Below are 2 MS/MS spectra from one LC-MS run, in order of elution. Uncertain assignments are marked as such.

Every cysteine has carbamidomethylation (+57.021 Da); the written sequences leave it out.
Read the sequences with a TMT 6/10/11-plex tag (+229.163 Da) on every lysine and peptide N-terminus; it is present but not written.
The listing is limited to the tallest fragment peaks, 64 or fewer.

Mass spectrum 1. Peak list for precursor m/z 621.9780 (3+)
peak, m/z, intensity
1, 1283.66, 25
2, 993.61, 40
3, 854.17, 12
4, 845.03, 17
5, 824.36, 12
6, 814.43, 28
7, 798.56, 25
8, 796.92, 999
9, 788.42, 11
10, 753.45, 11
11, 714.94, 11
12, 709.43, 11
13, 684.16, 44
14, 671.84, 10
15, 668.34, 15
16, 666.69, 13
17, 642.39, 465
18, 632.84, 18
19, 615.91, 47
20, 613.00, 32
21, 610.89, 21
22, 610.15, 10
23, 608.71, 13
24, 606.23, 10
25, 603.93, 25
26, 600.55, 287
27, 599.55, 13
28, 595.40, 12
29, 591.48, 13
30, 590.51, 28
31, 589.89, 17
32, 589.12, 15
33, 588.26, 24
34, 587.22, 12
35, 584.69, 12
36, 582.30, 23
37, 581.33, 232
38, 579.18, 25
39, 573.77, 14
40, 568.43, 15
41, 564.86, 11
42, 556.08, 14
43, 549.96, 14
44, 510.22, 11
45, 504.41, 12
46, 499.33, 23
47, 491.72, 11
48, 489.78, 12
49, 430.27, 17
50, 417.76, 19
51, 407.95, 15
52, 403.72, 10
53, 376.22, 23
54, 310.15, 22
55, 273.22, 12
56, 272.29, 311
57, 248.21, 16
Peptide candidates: {"AVAEPHYGNDPPDPR": 0.90}
PTMs: only the fixed ones
Calculated monoisotopic mass: 1862.9114 Da
Protein's organism: Paratrimastix pyriformis
Peak labels:
ion	m/z
y2	272.29
y5	581.33
b4	600.55
b7++	499.33
b10	1283.66
b10++	642.39
b13++	796.92
y5 isotope	582.30

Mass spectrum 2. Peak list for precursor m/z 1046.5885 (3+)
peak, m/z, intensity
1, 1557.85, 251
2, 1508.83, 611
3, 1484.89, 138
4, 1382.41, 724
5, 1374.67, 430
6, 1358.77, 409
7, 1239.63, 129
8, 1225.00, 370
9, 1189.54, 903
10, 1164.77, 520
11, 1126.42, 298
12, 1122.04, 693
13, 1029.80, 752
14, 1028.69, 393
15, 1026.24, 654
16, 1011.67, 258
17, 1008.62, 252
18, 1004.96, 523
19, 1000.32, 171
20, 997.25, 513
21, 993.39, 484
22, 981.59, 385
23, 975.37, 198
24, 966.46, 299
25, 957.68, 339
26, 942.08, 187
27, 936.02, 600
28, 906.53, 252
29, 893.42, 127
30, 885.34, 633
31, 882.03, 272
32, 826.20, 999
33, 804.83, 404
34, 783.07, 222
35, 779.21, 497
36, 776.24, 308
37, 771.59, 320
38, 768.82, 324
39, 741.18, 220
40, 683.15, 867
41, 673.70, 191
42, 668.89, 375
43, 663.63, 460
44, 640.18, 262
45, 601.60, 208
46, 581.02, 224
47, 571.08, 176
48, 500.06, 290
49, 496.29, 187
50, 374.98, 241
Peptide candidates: no reliable match

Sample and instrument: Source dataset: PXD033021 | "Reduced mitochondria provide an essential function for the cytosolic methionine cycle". Material from Paratrimastix pyriformis was analysed. Sample conditions: material: cells; tmt channels: differential centrifugation subcellular fractions (LOPIT). Digest: trypsin. Spectra were recorded on Orbitrap Fusion using CID fragmentation. MS2 resolution: low (0.5 m/z tolerance).